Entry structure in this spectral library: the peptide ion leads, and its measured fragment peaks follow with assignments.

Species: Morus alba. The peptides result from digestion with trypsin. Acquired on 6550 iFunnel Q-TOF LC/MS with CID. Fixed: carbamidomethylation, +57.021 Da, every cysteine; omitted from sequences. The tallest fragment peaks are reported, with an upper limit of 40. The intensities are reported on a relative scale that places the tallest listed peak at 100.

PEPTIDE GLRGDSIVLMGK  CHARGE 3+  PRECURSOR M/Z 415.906
72.080	39	immonium V
86.096	100	immonium L/I
102.053	7	?
120.079	7	?
143.118	5	a2+
147.111	20	y1+
185.165	35	int. IV-CO
204.133	20	y2+
213.159	24	int. IV
215.138	5	?
221.624	8	?
224.632	7	y4++
243.131	24	?
274.166	12	y5++
319.163	6	?
327.187	7	?
330.699	7	?
335.175	23	y3+
336.195	53	?
388.183	6	?
389.859	8	?
390.732	7	?
402.946	6	?
411.460	6	?
445.727	5	?
448.256	38	y4+
457.268	6	?
490.250	7	?
547.325	34	y5+
549.326	5	?
568.274	7	b6-H2O+
568.530	8	?
586.294	28	b6+
587.369	6	?
588.373	10	?
617.348	37	?
695.895	5	?
699.380	26	b7+
716.421	20	?
798.445	5	b8+
Match confidence: confident, 99%

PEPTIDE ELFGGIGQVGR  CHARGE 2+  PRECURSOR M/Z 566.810
72.080	13	immonium V
86.095	52	immonium L/I
102.054	13	a1+
113.071	19	?
120.079	57	immonium F
130.099	13	?
136.074	15	?
175.116	14	y1+
215.138	94	a2+
225.122	27	b2-H2O+
232.138	39	y2+
233.156	16	?
243.132	68	b2+
249.156	58	?
262.120	18	?
277.153	36	?
280.126	18	?
331.205	13	y3+
342.173	13	int. GQVG
372.191	30	b3-H2O+
429.228	25	?
445.740	29	y9++
446.253	31	?
467.537	15	?
504.236	24	b5+
509.855	15	?
511.559	25	?
516.287	100	y5+
546.594	15	?
548.788	19	?
564.656	18	?
571.326	29	?
629.371	17	y6+
665.297	13	?
686.385	31	y7+
743.414	48	y8+
744.405	19	?
809.484	17	?
890.470	70	y9+
1092.625	13	?
Match confidence: confident, 99%

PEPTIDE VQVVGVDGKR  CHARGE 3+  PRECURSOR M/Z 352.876
72.080	100	immonium V
74.059	16	?
86.094	14	?
143.114	5	?
157.099	5	int. VG
171.146	13	?
173.124	9	?
175.120	5	y1+
180.621	12	y3++
199.139	10	?
200.137	21	a2+
203.128	4	?
211.103	6	?
228.132	23	b2+
238.134	6	y4++
289.203	6	?
307.036	6	?
309.189	4	b3-H2O+
311.886	5	?
313.850	14	?
316.175	18	y6++
316.876	5	?
331.207	7	?
335.164	11	?
344.192	10	?
346.202	5	?
347.207	14	precursor-NH3+++
347.499	11	?
365.711	8	y7++
404.247	5	?
415.251	43	y8++
427.749	5	?
428.248	13	?
470.769	24	y9-NH3++
475.275	4	?
478.271	10	?
479.281	13	y9++
490.299	5	?
591.283	4	?
631.353	16	y6+
Match confidence: confident, 99%